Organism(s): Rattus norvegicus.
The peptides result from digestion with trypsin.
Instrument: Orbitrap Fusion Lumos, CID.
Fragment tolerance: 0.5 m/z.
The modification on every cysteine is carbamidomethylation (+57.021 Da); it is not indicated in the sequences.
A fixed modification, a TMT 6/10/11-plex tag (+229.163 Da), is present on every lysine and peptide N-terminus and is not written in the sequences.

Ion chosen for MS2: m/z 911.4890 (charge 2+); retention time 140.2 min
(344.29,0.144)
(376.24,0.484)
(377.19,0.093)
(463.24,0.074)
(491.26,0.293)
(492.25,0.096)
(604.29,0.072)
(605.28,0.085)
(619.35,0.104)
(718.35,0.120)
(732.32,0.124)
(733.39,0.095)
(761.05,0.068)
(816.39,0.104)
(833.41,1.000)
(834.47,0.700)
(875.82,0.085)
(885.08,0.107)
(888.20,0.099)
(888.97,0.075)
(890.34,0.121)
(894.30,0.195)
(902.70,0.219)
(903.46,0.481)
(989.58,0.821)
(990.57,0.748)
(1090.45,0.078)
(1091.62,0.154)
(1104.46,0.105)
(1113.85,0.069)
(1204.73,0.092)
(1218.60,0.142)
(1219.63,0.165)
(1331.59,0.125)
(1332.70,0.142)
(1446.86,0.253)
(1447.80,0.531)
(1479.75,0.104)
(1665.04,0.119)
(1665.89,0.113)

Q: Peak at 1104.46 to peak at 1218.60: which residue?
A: That is a gap of 114.14, so it matches asparagine (N) (residue mass 114.04).

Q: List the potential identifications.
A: NFINDAGEIQDK [confident]

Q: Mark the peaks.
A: 376.24 y1, 619.35 y3, 732.32 y4, 989.58 y7, 1104.46 y8, 1218.60 y9, 344.29 b1, 604.29 b3, 718.35 b4, 833.41 b5, 1090.45 b8, 816.39 b5-NH3, 463.24 a2, 491.26 b2 or y2, 1331.59 y10 or b10, 902.70 p-H2O²⁺, 903.46 p-NH3²⁺, 377.19 y1 iso1